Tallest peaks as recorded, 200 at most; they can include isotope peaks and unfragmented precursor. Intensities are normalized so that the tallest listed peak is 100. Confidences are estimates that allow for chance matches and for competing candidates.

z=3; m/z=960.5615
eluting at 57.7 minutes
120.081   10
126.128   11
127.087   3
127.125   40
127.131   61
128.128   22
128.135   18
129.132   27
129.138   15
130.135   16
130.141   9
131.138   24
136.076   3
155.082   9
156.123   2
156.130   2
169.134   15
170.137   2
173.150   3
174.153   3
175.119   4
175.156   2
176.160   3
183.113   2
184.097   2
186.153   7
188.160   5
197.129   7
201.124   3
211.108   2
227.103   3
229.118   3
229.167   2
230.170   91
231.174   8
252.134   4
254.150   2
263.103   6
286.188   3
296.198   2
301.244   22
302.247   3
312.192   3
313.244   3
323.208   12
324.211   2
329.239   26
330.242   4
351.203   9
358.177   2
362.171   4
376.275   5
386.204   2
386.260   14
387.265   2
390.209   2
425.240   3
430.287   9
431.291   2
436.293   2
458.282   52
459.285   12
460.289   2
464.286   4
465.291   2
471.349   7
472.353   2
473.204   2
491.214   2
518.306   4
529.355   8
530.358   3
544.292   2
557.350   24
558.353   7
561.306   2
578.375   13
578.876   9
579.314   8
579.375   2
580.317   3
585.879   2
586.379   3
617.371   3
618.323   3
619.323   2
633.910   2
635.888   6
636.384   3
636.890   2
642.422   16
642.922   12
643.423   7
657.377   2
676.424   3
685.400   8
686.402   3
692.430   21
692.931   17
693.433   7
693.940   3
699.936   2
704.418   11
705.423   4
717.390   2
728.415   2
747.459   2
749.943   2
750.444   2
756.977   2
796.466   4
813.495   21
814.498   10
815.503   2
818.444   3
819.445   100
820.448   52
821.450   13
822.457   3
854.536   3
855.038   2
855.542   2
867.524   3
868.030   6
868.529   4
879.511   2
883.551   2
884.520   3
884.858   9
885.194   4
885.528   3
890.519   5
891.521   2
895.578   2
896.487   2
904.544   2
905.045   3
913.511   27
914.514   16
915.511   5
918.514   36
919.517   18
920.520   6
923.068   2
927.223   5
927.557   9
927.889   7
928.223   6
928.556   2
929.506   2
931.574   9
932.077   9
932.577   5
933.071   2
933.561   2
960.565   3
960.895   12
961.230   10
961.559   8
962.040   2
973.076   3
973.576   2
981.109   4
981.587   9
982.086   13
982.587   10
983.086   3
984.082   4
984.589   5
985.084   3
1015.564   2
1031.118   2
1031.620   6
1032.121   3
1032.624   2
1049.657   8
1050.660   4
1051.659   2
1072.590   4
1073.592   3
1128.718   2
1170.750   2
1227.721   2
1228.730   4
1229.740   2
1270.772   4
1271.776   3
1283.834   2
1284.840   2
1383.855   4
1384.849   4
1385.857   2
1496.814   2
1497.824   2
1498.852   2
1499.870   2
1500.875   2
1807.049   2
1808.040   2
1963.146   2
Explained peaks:
* 376.275 = y1
* 1270.772 = y8
* 635.888 = y8^2
* 1383.855 = y9
* 692.430 = y9^2
* 749.943 = y10^2
* 904.544 = y13^2
* 981.587 = y15^2
* 1031.118 = y16^2
* 329.239 = b1
* 458.282 = b2
* 557.350 = b3
* 704.418 = b4
* 819.445 = b5
* 918.514 = b6
* 1015.564 = b7
* 1072.590 = b8
* 1496.814 = b12
* 973.076 = y15-NH3^2
* 301.244 = a1
* 430.287 = a2
* 529.355 = a3
* 676.424 = a4
* 890.519 = a6
* 960.565 = precursor^3
* 127.087 = internal-PG-CO
* 155.082 = internal-PG
* 169.134 = internal-VP-CO
* 183.113 = internal-VT-H2O
* 197.129 = internal-VP
* 201.124 = internal-VT
* 211.108 = internal-EV-H2O
* 229.118 = internal-EV
* 252.134 = internal-PGP
* 254.150 = internal-VPG
* 263.103 = internal-FD
* 296.198 = internal-PVV
* 351.203 = internal-VPGP
* 362.171 = internal-VFD
* 425.240 = internal-K(+100.02)PV
* 464.286 = internal-PGPVL
* 491.214 = internal-EVFD
* 579.314 = internal-PGPVLD
* 120.081 = immonium F
* 230.170 = intact tag
* 126.128 = reporter ion
* 127.125 = reporter ion
* 127.131 = reporter ion
* 128.128 = reporter ion
* 128.135 = reporter ion
* 129.132 = reporter ion
* 129.138 = reporter ion
* 130.135 = reporter ion
* 130.141 = reporter ion
* 131.138 = reporter ion
* 170.137 = internal-VP-CO isotope
* 231.174 = intact tag isotope
* 302.247 = a1 isotope
* 330.242 = b1 isotope
* 431.291 = a2 isotope
* 459.285 = b2 isotope
* 460.289 = b2 2nd isotope
* 465.291 = internal-PGPVL isotope
* 530.358 = a3 isotope
* 558.353 = b3 isotope
* 580.317 = internal-PGPVLD isotope
* 636.384 = y8^2 isotope
* 636.890 = y8^2 2nd isotope
* 692.931 = y9^2 isotope
* 693.433 = y9^2 2nd isotope
* 693.940 = y9^2 3rd isotope
* 705.423 = b4 isotope
* 750.444 = y10^2 isotope
* 820.448 = b5 isotope
* 821.450 = b5 2nd isotope
* 822.457 = b5 3rd isotope
* 891.521 = a6 isotope
* 905.045 = y13^2 isotope
* 919.517 = b6 isotope
* 920.520 = b6 2nd isotope
* 973.576 = y15-NH3^2 isotope
* 982.086 = y15^2 isotope
* 982.587 = y15^2 2nd isotope
* 983.086 = y15^2 3rd isotope
* 1073.592 = b8 isotope
* 1271.776 = y8 isotope
* 1384.849 = y9 isotope
* 1385.857 = y9 2nd isotope
* 1497.824 = b12 isotope
Likeliest peptide: (+229.16)-VEVFDVPGPVLDLK(+100.02)PVVTNRK(+229.16) (confidence 0.80) or anything else (confidence 0.20)

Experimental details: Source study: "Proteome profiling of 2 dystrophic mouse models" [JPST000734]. The sample derives from Mus musculus. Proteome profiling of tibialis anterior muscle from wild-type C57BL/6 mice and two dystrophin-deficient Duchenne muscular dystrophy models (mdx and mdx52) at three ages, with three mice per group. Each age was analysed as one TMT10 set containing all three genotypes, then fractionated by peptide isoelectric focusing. Sample conditions: strain: C57BL/6 background; material: tibialis anterior muscle; health: mixed: healthy and Duchenne muscular dystrophy models; time: 16 weeks of age; multiplexed genotypes: wild type, mdx, mdx52 (3 mice each); fraction: IEF fraction 38. The proteins were cleaved with trypsin. The spectra come from Q Exactive, and fragmentation was by HCD.